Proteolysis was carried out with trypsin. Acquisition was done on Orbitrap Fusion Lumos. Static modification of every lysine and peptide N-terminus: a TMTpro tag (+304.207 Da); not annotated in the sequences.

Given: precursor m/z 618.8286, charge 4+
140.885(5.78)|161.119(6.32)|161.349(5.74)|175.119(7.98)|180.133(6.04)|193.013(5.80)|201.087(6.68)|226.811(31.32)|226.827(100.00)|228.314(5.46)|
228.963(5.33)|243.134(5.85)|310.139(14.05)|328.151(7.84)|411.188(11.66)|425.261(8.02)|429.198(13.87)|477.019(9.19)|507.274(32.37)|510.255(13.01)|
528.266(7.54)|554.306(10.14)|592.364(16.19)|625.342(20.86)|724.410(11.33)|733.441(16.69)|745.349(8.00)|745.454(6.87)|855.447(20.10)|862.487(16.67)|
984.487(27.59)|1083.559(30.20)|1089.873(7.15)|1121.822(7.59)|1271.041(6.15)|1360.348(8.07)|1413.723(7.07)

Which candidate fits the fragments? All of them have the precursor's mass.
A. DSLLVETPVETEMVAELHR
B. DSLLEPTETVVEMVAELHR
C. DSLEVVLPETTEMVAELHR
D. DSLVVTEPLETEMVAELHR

It is B, DSLLEPTETVVEMVAELHR. Count of matched b and y ions: 9 for A, 11 for B, 8 for C and 8 for D.

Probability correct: 99%
Assignments:
- b(2), 507.274
- y(9), 1083.559
- y(8), 984.487
- y(5), 625.342
- y(7), 855.447
- b(4), 733.441
- b(5), 862.487
- a(3), 592.364
- internal EPT-H2O, 310.139
- internal PTET, 429.198
- y(6), 724.410
- y(4), 554.306
- y(3), 425.261
- y(1), 175.119
- internal EPT, 328.151
- internal PTETV, 528.266
- internal AE, 201.087
- internal LE, 243.134